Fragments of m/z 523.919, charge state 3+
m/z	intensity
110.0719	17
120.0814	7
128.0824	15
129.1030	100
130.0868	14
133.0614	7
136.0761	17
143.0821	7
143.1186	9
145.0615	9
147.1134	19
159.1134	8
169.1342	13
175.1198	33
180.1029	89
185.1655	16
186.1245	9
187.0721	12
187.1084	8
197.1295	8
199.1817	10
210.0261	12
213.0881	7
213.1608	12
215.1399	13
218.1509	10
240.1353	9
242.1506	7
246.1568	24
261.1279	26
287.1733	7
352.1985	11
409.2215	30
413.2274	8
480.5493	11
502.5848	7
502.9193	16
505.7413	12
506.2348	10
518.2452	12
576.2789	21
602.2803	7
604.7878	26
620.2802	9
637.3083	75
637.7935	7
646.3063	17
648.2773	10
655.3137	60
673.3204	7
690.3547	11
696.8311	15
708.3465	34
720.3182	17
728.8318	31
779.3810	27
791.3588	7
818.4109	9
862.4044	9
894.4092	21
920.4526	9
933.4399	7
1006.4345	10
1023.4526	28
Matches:
  M[Oxidation]ITGKEDAANNYAR	50%
  M[Oxidation]LTGKEDAANNYAR	50%
Mass alone cannot separate the I and L versions.
Measured neutral mass: 1568.735 Da
Labelled peaks for the leading candidate: 175.1198 y1 +R, 246.1568 y2 +A, 409.2215 y3 +Y, 637.3083 y5 +NN, 708.3465 y6 +A, 779.3810 y7 +A, 894.4092 y8 +D, 1023.4526 y9 +E, 576.2789 y10++ +K, 604.7878 y11++ +G, 655.3137 y12++ +T, 261.1279 b2 +M[Oxidation]I, 791.3588 b7, 862.4044 b8 +A, 933.4399 b9 +A, 506.2348 y4-NH3, 620.2802 y5-NH3, 1006.4345 y9-NH3, 646.3063 y12-H2O++, 197.1295 b2-CH4SO, 502.5848 prec-CH4SO+++, 518.2452 prec-NH3+++, 143.0821 int AA, 186.1245 int GK, 187.0721 int DA, 215.1399 int IT, 287.1733 int TGK, 136.0761 Imm-Y

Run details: Sample conditions: organism: Montipora capitata; material: skeletal matrix; treatment: non-bleached. Digestion: trypsin. Note that the data were acquired on Q Exactive with HCD fragmentation.